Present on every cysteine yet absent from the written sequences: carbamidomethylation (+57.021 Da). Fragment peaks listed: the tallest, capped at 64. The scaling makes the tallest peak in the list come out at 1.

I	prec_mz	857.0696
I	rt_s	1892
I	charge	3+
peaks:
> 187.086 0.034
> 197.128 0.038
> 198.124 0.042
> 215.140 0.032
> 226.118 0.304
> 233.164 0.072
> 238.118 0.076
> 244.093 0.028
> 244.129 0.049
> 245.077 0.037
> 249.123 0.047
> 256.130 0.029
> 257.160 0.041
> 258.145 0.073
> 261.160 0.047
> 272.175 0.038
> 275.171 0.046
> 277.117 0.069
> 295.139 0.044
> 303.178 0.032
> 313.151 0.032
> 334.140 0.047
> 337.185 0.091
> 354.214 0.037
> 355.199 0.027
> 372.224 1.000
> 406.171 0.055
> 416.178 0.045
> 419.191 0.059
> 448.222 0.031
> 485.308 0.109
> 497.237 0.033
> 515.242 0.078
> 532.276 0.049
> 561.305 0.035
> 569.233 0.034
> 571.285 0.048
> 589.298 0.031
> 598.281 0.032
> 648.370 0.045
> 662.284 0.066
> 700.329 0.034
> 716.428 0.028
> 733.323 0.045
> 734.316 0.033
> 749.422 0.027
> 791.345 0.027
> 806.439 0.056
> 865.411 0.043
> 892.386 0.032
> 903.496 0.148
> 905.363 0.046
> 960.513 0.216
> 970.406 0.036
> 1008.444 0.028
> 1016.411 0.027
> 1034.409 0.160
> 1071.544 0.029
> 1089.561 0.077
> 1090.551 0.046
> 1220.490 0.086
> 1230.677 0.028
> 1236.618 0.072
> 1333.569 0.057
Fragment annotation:
  275.17 y2
  372.22 y3
  485.31 y4
  648.37 y5
  749.42 y6
  806.44 y7
  903.50 y8
  960.51 y9
  1089.56 y10
  1236.62 y11
  416.18 b4
  515.24 b5
  662.28 b6
  733.32 b7
  905.36 b9
  1034.41 b10
  1220.49 b11
  1333.57 b12
  257.16 y2-H2O
  258.15 y2-NH3
  354.21 y3-H2O
  355.20 y3-NH3
  1071.54 y10-H2O
  497.24 b5-H2O
  249.12 b5-H2O(2+)
  598.28 b6-CH4SO
  970.41 b10-CH4SO
  1016.41 b10-H2O
  198.12 int. PQ-CO
  226.12 int. PQ
  233.16 int. LF-CO
  238.12 int. PGT-H2O
  244.09 int. AGD
  244.13 int. DK
  245.08 int. DE
  256.13 int. PGT
  261.16 int. LF
  277.12 int. FE
  313.15 int. GPGT
  334.14 int. FEG
  419.19 int. PGTY
  532.28 int. PGTYI
Likeliest peptide: N[Deamidated]GDKVM[Oxidation]AGDEWLFEGPGTYIPQK (confidence 0.98)
Calculated monoisotopic mass: 2568.1843 Da | Share of listed intensity explained: 81% | Source protein: Major vault protein (Mvp, Q9EQK5) | Taxon: Mus musculus | Measured neutral mass: 2568.187 Da | Residues whose order the peaks leave open: N1-K4, G8-D9, Q22-K23

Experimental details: Material from Mus musculus was analysed. Sample details: strain: C2C12; material: differentiated myotubes, mitochondrial fraction; treatment: pulsed SILAC heavy arginine and lysine; time: 7 hours labelling. The protein sample was treated with trypsin for digestion. Spectra were acquired by HCD fragmentation; the instrument was Q Exactive.